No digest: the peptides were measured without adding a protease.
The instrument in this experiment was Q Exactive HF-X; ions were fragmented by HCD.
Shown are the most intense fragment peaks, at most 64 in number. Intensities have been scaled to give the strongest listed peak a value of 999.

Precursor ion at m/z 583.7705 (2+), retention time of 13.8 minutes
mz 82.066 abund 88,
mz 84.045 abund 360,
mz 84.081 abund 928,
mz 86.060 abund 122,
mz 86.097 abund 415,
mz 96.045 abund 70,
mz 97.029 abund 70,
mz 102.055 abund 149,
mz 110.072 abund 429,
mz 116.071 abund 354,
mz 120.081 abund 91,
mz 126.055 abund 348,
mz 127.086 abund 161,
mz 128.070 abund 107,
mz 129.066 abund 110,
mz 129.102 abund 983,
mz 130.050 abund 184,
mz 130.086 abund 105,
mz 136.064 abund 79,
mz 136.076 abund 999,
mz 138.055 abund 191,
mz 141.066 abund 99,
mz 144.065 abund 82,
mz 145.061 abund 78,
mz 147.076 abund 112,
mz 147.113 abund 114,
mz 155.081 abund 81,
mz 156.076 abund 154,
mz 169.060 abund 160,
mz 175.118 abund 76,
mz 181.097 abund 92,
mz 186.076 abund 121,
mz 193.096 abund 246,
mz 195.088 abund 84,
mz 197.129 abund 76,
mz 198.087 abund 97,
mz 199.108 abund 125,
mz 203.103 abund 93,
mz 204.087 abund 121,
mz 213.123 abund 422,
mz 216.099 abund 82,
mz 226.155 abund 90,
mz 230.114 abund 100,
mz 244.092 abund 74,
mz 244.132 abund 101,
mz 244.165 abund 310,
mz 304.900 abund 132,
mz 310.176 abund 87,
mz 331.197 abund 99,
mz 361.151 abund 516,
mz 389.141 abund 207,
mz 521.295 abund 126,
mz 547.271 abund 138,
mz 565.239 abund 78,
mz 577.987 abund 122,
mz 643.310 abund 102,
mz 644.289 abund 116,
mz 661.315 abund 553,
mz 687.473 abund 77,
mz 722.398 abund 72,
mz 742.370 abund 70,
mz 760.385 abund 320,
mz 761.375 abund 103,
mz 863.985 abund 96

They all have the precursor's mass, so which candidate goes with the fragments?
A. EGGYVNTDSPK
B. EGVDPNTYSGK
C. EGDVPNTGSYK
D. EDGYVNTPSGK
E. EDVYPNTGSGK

Answer: A (EGGYVNTDSPK). Series b and y, matched ions: 7 for A, 1 for B, 2 for C, 1 for D and 1 for E.

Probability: 0.99
Matched peaks:
84.045  imm E-H2O
84.081  imm K-NH3
102.055  a1
129.102  y1-H2O
130.086  y1-NH3
136.076  imm Y
147.113  y1
169.060  b2-H2O
216.099  a3
226.155  y2-H2O
244.092  b3
244.165  y2
331.197  y3
389.141  b4-H2O
547.271  y5
644.289  y6-NH3
661.315  y6
742.370  y7-H2O
760.385  y7